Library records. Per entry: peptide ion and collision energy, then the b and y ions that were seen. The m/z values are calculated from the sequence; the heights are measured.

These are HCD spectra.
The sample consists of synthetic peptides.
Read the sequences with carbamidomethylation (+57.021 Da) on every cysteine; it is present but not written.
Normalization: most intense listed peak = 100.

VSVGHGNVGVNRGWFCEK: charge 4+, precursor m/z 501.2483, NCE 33
147.113 | 30 y1
187.108 | 26 b2
276.155 | 12 y2
436.186 | 15 y3
548.753 | 5 y8++
553.932 | 74 y14+++
572.939 | 62 y15+++
583.254 | 12 y4
598.287 | 6 y9++
605.962 | 26 y16+++
626.798 | 30 y10++
634.972 | 59 y17+++
651.321 | 8 b7
676.332 | 12 y11++
733.354 | 15 y12++
761.865 | 100 y13++
807.411 | 2 b9
826.355 | 7 y6
830.394 | 12 y14++
858.905 | 37 y15++
1096.499 | 5 y8
1195.568 | 2 y9
1252.589 | 8 y10

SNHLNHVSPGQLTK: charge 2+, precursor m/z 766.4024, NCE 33
147.113 | 26 y1
202.082 | 4 b2
248.160 | 54 y2
339.141 | 100 b3
361.245 | 29 y3
401.701 | 1 b7++
445.217 | 5 b8++
452.225 | 39 b4
483.772 | 2 y9++
489.303 | 5 y4
493.744 | 1 b9++
522.255 | 11 b10++
546.325 | 9 y5
566.268 | 30 b5
586.284 | 57 b11++
597.336 | 4 y11++
642.826 | 19 b12++
643.377 | 98 y6
665.865 | 38 y12++
693.350 | 9 b13++
703.327 | 43 b6
722.886 | 8 y13++
730.409 | 79 y7
802.395 | 51 b7
829.478 | 27 y8
889.427 | 49 b8
966.537 | 33 y9
1043.502 | 8 b10
1080.580 | 46 y10
1171.560 | 22 b11
1193.664 | 23 y11
1284.644 | 12 b12
1330.723 | 2 y12

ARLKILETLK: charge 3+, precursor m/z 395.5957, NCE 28
147.113 | 34 y1
228.146 | 16 b2
235.166 | 7 b4++
260.197 | 14 y2
291.708 | 40 b5++
302.189 | 7 y5++
341.230 | 11 b3
348.250 | 12 b6++
358.731 | 4 y6++
361.245 | 26 y3
412.771 | 5 b7++
463.295 | 14 b8++
469.325 | 100 b4
479.321 | 1 y8++
490.287 | 50 y4
519.837 | 8 b9++
582.409 | 27 b5
603.371 | 73 y5
695.493 | 6 b6
716.455 | 11 y6
824.535 | 5 b7
925.583 | 3 b8

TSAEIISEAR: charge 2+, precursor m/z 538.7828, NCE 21
175.119 | 3 y1
189.087 | 34 b2
246.156 | 9 y2
260.124 | 9 b3
344.703 | 3 y6++
375.199 | 12 y3
389.167 | 43 b4
409.224 | 2 y7++
444.743 | 14 y8++
462.231 | 60 y4
488.259 | 5 y9++
502.251 | 40 b5
575.315 | 100 y5
615.335 | 17 b6
688.399 | 53 y6
702.367 | 3 b7
817.441 | 33 y7
831.409 | 1 b8
888.479 | 47 y8
975.511 | 4 y9

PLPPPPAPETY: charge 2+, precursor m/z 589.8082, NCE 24
182.081 | 60 y1
211.144 | 16 b2
283.129 | 45 y2
405.250 | 17 b4
502.302 | 9 b5
509.224 | 78 y4
580.261 | 13 y5
670.392 | 100 b7
677.314 | 12 y6
774.367 | 38 y7
871.420 | 5 y8
896.488 | 27 b9
968.472 | 10 y9
997.535 | 29 b10

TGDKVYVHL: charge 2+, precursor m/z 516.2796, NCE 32
132.102 | 3 y1
159.076 | 22 b2
269.161 | 100 y2
274.103 | 16 b3
368.229 | 16 y3
379.732 | 16 y6++
382.203 | 2 b7++
402.198 | 16 b4
437.245 | 24 y7++
450.732 | 54 b8++
465.756 | 31 y8++
501.267 | 27 b5
531.293 | 34 y4
630.361 | 31 y5
664.330 | 24 b6
758.456 | 10 y6
763.398 | 69 b7
873.483 | 6 y7
900.457 | 4 b8
930.504 | 4 y8

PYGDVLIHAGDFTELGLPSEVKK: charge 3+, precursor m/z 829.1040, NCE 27
147.113 | 8 y1
261.123 | 31 b2
275.208 | 12 y2
318.145 | 9 b3
344.205 | 3 y6++
374.276 | 8 y3
400.747 | 2 y7++
429.258 | 2 y8++
433.172 | 25 b4
448.237 | 11 b8++
483.756 | 10 b9++
485.800 | 7 y9++
503.319 | 2 y4
512.267 | 5 b10++
532.240 | 16 b5
550.322 | 4 y10++
569.780 | 19 b11++
590.351 | 1 y5
600.845 | 4 y11++
643.314 | 12 b12++
645.324 | 18 b6
674.380 | 8 y12++
687.404 | 100 y6
693.838 | 15 b13++
758.359 | 74 b14++
760.404 | 8 y14++
795.922 | 13 y15++
800.488 | 19 y7
814.901 | 41 b15++
843.412 | 42 b16++
857.509 | 99 y8
864.452 | 44 y16++
895.467 | 11 b8
899.954 | 23 b17++
920.994 | 23 y17++
966.504 | 6 b9
970.593 | 31 y9
977.536 | 25 y18++
1023.526 | 2 b10
1027.070 | 18 y19++
1056.518 | 2 b20++
1084.583 | 9 y20++
1099.636 | 16 y10
1106.052 | 4 b21++
1113.094 | 82 y21++
1138.553 | 5 b11
1170.099 | 3 b22++
1194.626 | 37 y22++
1200.683 | 10 y11
1285.621 | 5 b12
1347.752 | 6 y12
1386.669 | 2 b13
1515.711 | 5 b14
1519.800 | 6 y14
1628.796 | 1 b15
1685.817 | 3 b16
1727.896 | 2 y16
1798.901 | 3 b17

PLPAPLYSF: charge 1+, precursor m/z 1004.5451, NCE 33
166.086 | 3 y1
211.144 | 91 b2
253.118 | 7 y2
308.197 | 24 b3
379.234 | 59 b4
416.182 | 21 y3
476.287 | 4 b5
529.266 | 2 y4
589.371 | 9 b6
626.318 | 100 y5
697.356 | 8 y6
752.434 | 6 b7
794.408 | 43 y7
839.466 | 4 b8
907.492 | 7 y8

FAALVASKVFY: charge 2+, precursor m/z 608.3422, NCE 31
182.081 | 22 y1
219.113 | 83 b2
290.150 | 100 b3
329.150 | 19 y2
403.234 | 27 b4
502.302 | 10 b5
556.313 | 9 y4
573.340 | 4 b6
643.345 | 15 y5
714.382 | 42 y6
788.466 | 8 b8
813.451 | 37 y7
887.535 | 22 b9
926.535 | 10 y8
997.572 | 11 y9
1034.603 | 6 b10